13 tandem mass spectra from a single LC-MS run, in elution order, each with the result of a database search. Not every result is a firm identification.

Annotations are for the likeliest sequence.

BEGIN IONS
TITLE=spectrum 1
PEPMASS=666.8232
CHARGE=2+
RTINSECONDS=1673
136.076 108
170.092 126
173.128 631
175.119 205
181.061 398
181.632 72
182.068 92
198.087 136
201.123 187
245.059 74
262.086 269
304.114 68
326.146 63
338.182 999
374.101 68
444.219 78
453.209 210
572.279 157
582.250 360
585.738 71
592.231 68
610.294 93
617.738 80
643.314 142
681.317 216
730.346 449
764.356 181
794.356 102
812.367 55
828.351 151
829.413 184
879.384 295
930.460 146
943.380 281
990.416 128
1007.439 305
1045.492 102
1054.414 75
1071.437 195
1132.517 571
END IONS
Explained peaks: 175.119: y1 +R, 444.219: y4 +GPD, 572.279: y6 +GA, 643.314: y7 +A, 730.346: y8 +S, 829.413: y9 +V, 930.460: y10 +T, 1045.492: y11 +D, 1132.517: y12 +S, 201.123: b2 +TV, 173.128: a2, 304.114: internal-SDT
Candidates: {"TVSDTVSAGAGPDR": "99%"}

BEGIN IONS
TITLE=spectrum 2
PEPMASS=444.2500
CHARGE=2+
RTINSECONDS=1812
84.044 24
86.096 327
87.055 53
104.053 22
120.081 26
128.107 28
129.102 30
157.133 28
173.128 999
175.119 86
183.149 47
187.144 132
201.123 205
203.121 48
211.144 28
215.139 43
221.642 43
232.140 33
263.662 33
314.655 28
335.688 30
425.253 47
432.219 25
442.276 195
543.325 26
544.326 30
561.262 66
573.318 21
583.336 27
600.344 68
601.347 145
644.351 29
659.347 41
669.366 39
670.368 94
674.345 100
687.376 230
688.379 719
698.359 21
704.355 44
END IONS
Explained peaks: 175.119: y1 +R, 232.140: y2 +G, 442.276: y4 +PI, 221.642: y4^2+, 543.325: y5 +T, 600.344: y6 +G, 687.376: y7 +S, 201.123: b2 +SL, 425.253: y4-17, 669.366: y7-18, 173.128: a2, 183.149: internal-PI-28, 211.144: internal-PI, 86.096: L/I immonium
Candidates: {"SLSGTPIGR": "99%"}

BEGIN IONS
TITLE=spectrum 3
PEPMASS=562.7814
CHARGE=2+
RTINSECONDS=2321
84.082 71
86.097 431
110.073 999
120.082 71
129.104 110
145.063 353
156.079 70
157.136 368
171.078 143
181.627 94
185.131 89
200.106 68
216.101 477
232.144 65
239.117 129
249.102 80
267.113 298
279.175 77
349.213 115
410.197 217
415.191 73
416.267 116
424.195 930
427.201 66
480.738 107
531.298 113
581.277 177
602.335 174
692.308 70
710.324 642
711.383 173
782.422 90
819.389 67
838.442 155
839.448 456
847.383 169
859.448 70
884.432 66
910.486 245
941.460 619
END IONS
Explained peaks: 349.213: y3 +TTK, 838.442: y8, 145.063: b2 +SG, 216.101: b3 +A, 129.104: y1-18, 84.082: K-17 immonium, 120.082: F immonium
Candidates: {"SGAAGAFDVTTK": "75%"}

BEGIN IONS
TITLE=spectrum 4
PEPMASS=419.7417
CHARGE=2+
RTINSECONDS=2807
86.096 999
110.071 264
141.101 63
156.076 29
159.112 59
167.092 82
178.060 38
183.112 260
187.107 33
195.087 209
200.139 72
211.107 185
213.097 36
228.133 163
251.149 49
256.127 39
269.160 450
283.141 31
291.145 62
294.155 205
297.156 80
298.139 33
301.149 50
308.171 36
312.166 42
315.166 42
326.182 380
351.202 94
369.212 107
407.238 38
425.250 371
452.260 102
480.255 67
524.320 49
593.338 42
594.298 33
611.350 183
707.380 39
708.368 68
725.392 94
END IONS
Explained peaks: 269.160: y2 +HL, 326.182: y3 +G, 425.250: y4 +V, 524.320: y5 +V, 611.350: y6 +S, 725.392: y7 +N, 228.133: b2 +LN, 315.166: b3 +S, 707.380: b7, 251.149: y2-18, 308.171: y3-18, 407.238: y4-18, 593.338: y6-18, 708.368: y7-17, 211.107: b2-17, 297.156: b3-18, 298.139: b3-17, 200.139: a2, 159.112: internal-SV-28, 167.092: internal-GH-28, 187.107: internal-SV, 195.087: internal-GH, 283.141: internal-NSV-18, 294.155: internal-VGH, 301.149: internal-NSV, 86.096: L/I immonium, 110.071: H immonium
Candidates: {"LNSVVGHL": "95%", "LNSVVGHI": "5%"}
I/L variants: identical fragment masses.

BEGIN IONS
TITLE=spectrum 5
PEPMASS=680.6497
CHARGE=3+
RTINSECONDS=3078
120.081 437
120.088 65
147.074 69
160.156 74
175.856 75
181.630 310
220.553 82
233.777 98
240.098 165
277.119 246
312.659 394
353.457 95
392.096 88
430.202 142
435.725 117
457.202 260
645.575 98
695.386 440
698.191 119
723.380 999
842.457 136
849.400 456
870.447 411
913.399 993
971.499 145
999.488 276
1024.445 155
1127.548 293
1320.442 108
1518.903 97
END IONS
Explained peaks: 913.399: y7, 457.202: y7^2+, 430.202: b4, 312.659: b6^2+ +PP, 723.380: b7 +V, 870.447: b8 +F, 435.725: b8^2+, 999.488: b9 +E, 1127.548: b10 +Q, 849.400: y7-64, 695.386: a7, 842.457: a8, 971.499: a9, 277.119: internal-FE, 120.081: F immonium
Candidates: {"SREGPPVFEQPEM[Oxidation]TYEK": "90%"}

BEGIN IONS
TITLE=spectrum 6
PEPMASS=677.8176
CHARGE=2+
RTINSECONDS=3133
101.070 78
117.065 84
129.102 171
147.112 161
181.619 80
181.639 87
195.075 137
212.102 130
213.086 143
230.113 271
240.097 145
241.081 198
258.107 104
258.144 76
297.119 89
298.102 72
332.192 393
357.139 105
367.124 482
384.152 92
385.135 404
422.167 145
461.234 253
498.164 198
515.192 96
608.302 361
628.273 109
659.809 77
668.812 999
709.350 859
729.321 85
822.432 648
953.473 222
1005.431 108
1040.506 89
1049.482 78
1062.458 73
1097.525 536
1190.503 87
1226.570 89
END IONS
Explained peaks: 147.112: y1 +K, 332.192: y3 +GQ, 461.234: y4 +E, 608.302: y5 +F, 709.350: y6 +T, 822.432: y7 +L, 953.473: y8 +M, 1040.506: y9 +S, 1097.525: y10 +G, 1226.570: y11 +E, 258.107: b2 +QE, 129.102: y1-18, 258.144: y2-17, 240.097: b2-18, 241.081: b2-17, 297.119: b3-18, 298.102: b3-17, 384.152: b4-18, 385.135: b4-17, 515.192: b5-18, 628.273: b6-18, 729.321: b7-18, 1005.431: b9-18, 1062.458: b10-18, 1190.503: b11-18, 101.070: a1, 230.113: a2, 668.812: prec-18^2+
Candidates: {"QEGSMLTFEGQK": "99%"}

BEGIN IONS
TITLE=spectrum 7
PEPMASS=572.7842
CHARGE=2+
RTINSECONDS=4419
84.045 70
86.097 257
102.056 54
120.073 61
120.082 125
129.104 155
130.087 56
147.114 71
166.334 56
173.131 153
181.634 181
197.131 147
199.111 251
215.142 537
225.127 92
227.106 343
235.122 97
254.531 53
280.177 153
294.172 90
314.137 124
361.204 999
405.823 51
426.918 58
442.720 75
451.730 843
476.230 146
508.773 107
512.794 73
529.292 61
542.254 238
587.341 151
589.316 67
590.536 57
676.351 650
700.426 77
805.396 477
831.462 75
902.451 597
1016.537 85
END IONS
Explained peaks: 361.204: y2 +WR, 476.230: y3 +D, 589.316: y4 +I, 676.351: y5 +S, 805.396: y6 +E, 902.451: y7 +P, 451.730: y7^2+, 442.720: y7-18^2+, 225.127: b2-18, 102.056: a1, 215.142: a2, 199.111: internal-PE-28, 227.106: internal-PE, 314.137: internal-PES, 542.254: internal-PESID, 84.045: E-18 immonium, 86.097: L/I immonium
Candidates: {"ELPESIDWR": "99%"}

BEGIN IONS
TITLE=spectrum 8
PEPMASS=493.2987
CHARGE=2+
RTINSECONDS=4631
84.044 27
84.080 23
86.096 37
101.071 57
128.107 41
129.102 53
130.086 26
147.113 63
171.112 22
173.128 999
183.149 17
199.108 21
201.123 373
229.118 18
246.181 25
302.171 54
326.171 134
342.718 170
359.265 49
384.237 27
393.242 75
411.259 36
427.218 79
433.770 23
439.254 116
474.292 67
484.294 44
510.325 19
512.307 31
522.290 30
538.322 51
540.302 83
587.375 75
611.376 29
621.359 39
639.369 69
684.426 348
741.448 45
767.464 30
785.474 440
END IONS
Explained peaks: 147.113: y1 +K, 246.181: y2 +V, 359.265: y3 +L, 474.292: y4 +D, 587.375: y5 +L, 684.426: y6 +P, 342.718: y6^2+, 785.474: y7 +T, 393.242: y7^2+, 201.123: b2 +TV, 302.171: b3 +T, 512.307: b5 +PL, 129.102: y1-18, 130.086: y1-17, 767.464: y7-18, 384.237: y7-18^2+, 433.770: y8-18^2+, 173.128: a2, 484.294: prec-18^2+, 171.112: internal-TP-28, 199.108: internal-TP, 229.118: internal-LD, 326.171: internal-PLD, 411.259: internal-VTPL, 427.218: internal-TPLD, 439.254: internal-PLDL, 538.322: internal-PLDLV, 84.080: K-17 immonium, 86.096: L/I immonium
Candidates: {"TVTPLDLVK": "99%"}

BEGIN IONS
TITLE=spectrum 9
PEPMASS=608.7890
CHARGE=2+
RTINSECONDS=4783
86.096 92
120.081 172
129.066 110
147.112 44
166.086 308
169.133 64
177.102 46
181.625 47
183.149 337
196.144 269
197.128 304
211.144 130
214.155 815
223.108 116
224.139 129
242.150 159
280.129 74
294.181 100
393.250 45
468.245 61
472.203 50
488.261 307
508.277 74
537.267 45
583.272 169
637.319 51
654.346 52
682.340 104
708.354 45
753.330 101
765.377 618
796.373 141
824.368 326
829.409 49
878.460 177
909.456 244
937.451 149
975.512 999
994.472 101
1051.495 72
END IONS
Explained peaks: 166.086: y1 +F, 223.108: y2 +G, 280.129: y3 +G, 753.330: b6, 824.368: b7 +A, 937.451: b8 +I, 994.472: b9 +G, 1051.495: b10 +G, 796.373: a7, 909.456: a8, 242.150: internal-GAI, 86.096: L/I immonium, 120.081: F immonium
Candidates: {"RDFYNGAIGGF": "99%"}

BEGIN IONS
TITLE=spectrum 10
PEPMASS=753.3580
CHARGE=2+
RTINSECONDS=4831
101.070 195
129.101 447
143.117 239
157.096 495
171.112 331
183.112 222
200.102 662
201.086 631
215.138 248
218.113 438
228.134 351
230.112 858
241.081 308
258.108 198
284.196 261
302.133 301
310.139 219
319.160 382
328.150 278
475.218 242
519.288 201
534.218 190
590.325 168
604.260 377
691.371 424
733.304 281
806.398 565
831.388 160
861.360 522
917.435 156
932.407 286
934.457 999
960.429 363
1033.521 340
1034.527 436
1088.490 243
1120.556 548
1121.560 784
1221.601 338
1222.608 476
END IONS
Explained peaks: 218.113: y2 +QA, 319.160: y3 +T, 157.096: b2 +GV, 228.134: b3 +A, 831.388: b8, 960.429: b9 +E, 1088.490: b10 +Q, 200.102: y2-18, 201.086: y2-17, 302.133: y3-17, 129.101: a2, 310.139: internal-PTE-18, 328.150: internal-PTE, 475.218: internal-PTEF, 534.218: internal-FEEQ, 604.260: internal-PTEFE, 733.304: internal-PTEFEE, 101.070: Q immonium
Candidates: {"GVAPTEFEEQVTQA": "99%"}

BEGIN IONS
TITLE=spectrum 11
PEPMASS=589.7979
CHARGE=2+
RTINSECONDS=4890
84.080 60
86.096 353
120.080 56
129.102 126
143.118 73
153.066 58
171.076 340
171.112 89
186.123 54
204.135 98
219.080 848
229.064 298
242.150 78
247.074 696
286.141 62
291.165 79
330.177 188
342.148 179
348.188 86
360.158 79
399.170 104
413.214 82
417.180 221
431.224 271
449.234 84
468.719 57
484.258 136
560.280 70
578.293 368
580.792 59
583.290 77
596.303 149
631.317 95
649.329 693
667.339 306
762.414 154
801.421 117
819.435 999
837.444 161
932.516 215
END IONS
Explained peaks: none made
Candidates: unassigned

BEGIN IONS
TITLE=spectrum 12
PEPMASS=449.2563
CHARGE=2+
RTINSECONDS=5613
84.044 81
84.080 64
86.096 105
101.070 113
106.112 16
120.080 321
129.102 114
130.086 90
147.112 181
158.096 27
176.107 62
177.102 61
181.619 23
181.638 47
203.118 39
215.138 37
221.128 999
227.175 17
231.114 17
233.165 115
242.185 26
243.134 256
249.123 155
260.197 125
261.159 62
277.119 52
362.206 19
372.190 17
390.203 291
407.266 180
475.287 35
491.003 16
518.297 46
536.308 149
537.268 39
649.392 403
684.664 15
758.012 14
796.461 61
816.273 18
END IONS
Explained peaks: 147.112: y1 +K, 260.197: y2 +L, 407.266: y3 +F, 536.308: y4 +E, 649.392: y5 +L, 796.461: y6 +F, 249.123: b2 +TF, 362.206: b3 +L, 129.102: y1-18, 130.086: y1-17, 242.185: y2-18, 518.297: y4-18, 231.114: b2-18, 221.128: a2, 215.138: internal-LE-28, 233.165: internal-FL-28, 243.134: internal-LE, 261.159: internal-FL, 277.119: internal-EF, 372.190: internal-FLE-18, 390.203: internal-FLE, 537.268: internal-FLEF, 84.044: E-18 immonium, 84.080: K-17 immonium, 86.096: L/I immonium, 120.080: F immonium
Candidates: {"TFLEFLK": "99%"}

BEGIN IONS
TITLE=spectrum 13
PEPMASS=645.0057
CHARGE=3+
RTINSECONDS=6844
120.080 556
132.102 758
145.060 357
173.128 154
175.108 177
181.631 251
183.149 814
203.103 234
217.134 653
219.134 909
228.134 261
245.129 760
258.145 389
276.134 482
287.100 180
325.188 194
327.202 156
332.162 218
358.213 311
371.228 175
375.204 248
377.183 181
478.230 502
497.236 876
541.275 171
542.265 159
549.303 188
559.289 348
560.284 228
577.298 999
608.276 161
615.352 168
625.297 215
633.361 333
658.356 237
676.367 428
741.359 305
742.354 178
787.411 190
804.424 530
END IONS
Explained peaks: 132.102: y1 +L, 219.134: y2 +S, 633.361: y6, 203.103: b2 +TT, 478.230: b4 +FQ, 577.298: b5 +V, 676.367: b6 +V, 804.424: b7 +Q, 258.145: y3-18, 371.228: y4-18, 615.352: y6-18, 332.162: b3-18, 559.289: b5-18, 658.356: b6-18, 175.108: a2, 549.303: a5, 145.060: internal-GS, 217.134: internal-PF-28, 228.134: internal-QV, 245.129: internal-PF, 276.134: internal-FQ, 287.100: internal-NGD, 325.188: internal-VQP, 327.202: internal-QVV, 358.213: internal-PFI, 375.204: internal-FQV, 377.183: internal-TFQ, 497.236: internal-PINGD, 120.080: F immonium
Candidates: {"TTFQVVQPINGDPFIGSL": "90%"}

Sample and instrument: The sample derives from Arabidopsis thaliana. Proteolysis was carried out with trypsin. Fragmentation was carried out by HCD, with Orbitrap Fusion as the instrument.